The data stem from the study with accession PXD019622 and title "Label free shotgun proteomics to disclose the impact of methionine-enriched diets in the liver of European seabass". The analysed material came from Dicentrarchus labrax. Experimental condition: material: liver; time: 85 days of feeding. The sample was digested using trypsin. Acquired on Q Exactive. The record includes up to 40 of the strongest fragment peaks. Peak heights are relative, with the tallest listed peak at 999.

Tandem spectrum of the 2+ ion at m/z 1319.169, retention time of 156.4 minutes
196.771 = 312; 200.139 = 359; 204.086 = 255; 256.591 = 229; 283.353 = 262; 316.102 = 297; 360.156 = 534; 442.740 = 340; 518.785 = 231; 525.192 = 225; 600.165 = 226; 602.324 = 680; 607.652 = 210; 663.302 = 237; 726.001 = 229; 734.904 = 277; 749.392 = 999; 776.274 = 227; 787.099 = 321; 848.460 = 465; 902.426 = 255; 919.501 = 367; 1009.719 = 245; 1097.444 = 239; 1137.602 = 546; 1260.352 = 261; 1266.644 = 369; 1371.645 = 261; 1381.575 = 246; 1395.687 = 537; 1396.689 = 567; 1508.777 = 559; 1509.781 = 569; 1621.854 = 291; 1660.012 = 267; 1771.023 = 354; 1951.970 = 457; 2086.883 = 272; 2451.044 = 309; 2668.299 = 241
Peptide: NLPDFVSNELLEEAFAVFGQIER
Certainty: 90%
Mods: none
Chemical formula: C120H181N29O38
Monoisotopic mass: 2636.3122 Da
Bonds covered: 10 of 22
Taxon: Dicentrarchus labrax
Precursor neutral mass: 2636.323 Da
Order not fixed by the main ion series: N1-V6, S7-E9, A14-F15, G19-R23
Ion assignments: a2 (200.139), internal PDF (360.156), y5 (602.324), y6 (749.392), y7 (848.460), y8 (919.501), y10 (1137.602), y11 (1266.644), y12 (1395.687), y12 iso1 (1396.689), y13 (1508.777), y13 iso1 (1509.781), y14 (1621.854), y17 (1951.970)